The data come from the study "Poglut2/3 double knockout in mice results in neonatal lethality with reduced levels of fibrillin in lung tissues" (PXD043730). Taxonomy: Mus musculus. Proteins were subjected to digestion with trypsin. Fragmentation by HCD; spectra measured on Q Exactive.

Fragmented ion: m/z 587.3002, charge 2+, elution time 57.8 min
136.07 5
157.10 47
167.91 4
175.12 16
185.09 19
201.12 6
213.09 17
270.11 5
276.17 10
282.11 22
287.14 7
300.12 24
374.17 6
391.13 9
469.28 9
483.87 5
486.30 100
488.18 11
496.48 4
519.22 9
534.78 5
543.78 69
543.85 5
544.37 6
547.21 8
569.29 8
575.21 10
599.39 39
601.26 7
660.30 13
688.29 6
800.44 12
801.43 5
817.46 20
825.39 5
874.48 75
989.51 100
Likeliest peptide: SPDGW[Dioxidation]LPLTR
Est. probability: 0.90
Elemental formula: C52H80N14O17
Calculated mass: 1172.5826 Da
Matched intensity: 88%
Backbone bonds with an ion: 8 of 9
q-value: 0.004
Species: Mus musculus
Measured neutral mass: 1172.586 Da
Residues the ladder does not order: P7-L8
Fragment matches: y(1) 175.12; y(2) 276.17; y(4) 486.30; y(5) 599.39; y(6) 817.46; y(7) 874.48; y(8) 989.51; y(9)^2 543.78; b(2) 185.09; b(3) 300.12; b(5) 575.21; b(6) 688.29; y(4)-NH3 469.28; y(9)-H2O^2 534.78; b(3)-H2O 282.11; a(2) 157.10; a(5) 547.21; a(6) 660.30; internal PD 213.09; internal PDG 270.11; internal DGW[Dioxidation] 391.13; internal PDGW[Dioxidation] 488.18; internal PDGW[Dioxidation]L 601.26